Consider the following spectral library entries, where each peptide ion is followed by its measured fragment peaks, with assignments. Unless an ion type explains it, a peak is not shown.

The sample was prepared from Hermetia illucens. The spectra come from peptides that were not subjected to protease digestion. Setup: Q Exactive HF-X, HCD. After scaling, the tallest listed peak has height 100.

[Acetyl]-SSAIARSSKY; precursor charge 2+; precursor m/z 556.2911
moz:84.081; h:79; assignment:immonium K-NH3
moz:86.097; h:95; assignment:immonium L/I
moz:102.055; h:26; assignment:a(1)+
moz:130.050; h:41; assignment:b(1)+
moz:136.076; h:84; assignment:immonium Y
moz:182.081; h:44; assignment:y(1)+
moz:199.072; h:92; assignment:b(2)-H2O+
moz:217.082; h:39; assignment:b(2)+
moz:260.124; h:15; assignment:a(3)+
moz:270.109; h:94; assignment:b(3)-H2O+
moz:288.119; h:100; assignment:b(3)+
moz:310.175; h:13; assignment:y(2)+
moz:401.201; h:16; assignment:b(4)+
moz:412.735; h:14; assignment:y(7)++
moz:448.258; h:14; assignment:y(8)++
moz:459.271; h:12; assignment:int. RSSK
moz:491.770; h:15; assignment:y(9)++
moz:547.785; h:11; assignment:parent-NH3++
moz:628.341; h:12; assignment:b(6)+
moz:640.338; h:17; assignment:y(5)+
moz:711.381; h:100; assignment:y(6)+
moz:802.413; h:22; assignment:b(8)+
moz:824.462; h:64; assignment:y(7)+
moz:895.492; h:30; assignment:y(8)+
moz:930.498; h:23; assignment:b(9)+
Confidence: confident, 99%

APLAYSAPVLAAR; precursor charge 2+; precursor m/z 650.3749
moz:136.076; h:24; assignment:immonium Y
moz:141.102; h:49; assignment:a(2)+
moz:157.133; h:5; assignment:int. LA-CO
moz:158.092; h:3; assignment:y(1)-NH3+
moz:169.097; h:100; assignment:b(2)+
moz:175.119; h:14; assignment:y(1)+
moz:183.150; h:33; assignment:int. PL-CO
moz:185.128; h:5; assignment:int. LA
moz:211.144; h:32; assignment:int. PL
moz:235.108; h:4; assignment:int. AY
moz:264.171; h:15; assignment:b(3)-H2O+
moz:282.181; h:81; assignment:b(3)+
moz:310.212; h:4; assignment:int. PVL
moz:317.192; h:4; assignment:y(3)+
moz:325.224; h:18; assignment:a(4)+
moz:353.218; h:50; assignment:b(4)+
moz:381.251; h:4; assignment:int. APVL
moz:445.246; h:7; assignment:int. PLAY
moz:488.289; h:14; assignment:a(5)+
moz:516.287; h:3; assignment:b(5)+
moz:529.343; h:4; assignment:y(5)+
moz:603.314; h:5; assignment:b(6)+
moz:609.376; h:3; assignment:y(6)-NH3+
moz:614.852; h:5; assignment:y(12)++
moz:626.398; h:60; assignment:y(6)+
moz:697.433; h:29; assignment:y(7)+
moz:784.468; h:85; assignment:y(8)+
moz:929.530; h:4; assignment:y(9)-H2O+
moz:947.531; h:95; assignment:y(9)+
moz:1000.559; h:5; assignment:y(10)-H2O+
moz:1018.568; h:88; assignment:y(10)+
moz:1131.656; h:35; assignment:y(11)+
Confidence: confident, 99%

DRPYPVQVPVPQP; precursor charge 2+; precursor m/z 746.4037
moz:116.071; h:20; assignment:y(1)+
moz:136.076; h:14; assignment:immonium Y
moz:226.119; h:100; assignment:y(2)-H2O+
moz:227.101; h:2; assignment:y(2)-NH3+
moz:244.130; h:3; assignment:y(2)+
moz:255.109; h:2; assignment:b(2)-NH3+
moz:324.157; h:9; assignment:y(3)-NH3+
moz:341.182; h:44; assignment:y(3)+
moz:422.242; h:4; assignment:y(4)-H2O+
moz:428.720; h:5; assignment:b(7)++
moz:478.253; h:4; assignment:b(8)++
moz:526.780; h:3; assignment:b(9)++
moz:532.255; h:4; assignment:b(4)+
moz:537.302; h:3; assignment:y(5)+
moz:728.379; h:3; assignment:b(6)+
moz:828.441; h:3; assignment:a(7)+
moz:856.432; h:7; assignment:b(7)+
moz:927.504; h:15; assignment:a(8)+
moz:955.496; h:16; assignment:b(8)+
moz:1123.627; h:45; assignment:y(10)+
moz:1151.623; h:43; assignment:b(10)+
moz:1376.733; h:4; assignment:b(12)+
Confidence: confident, 99%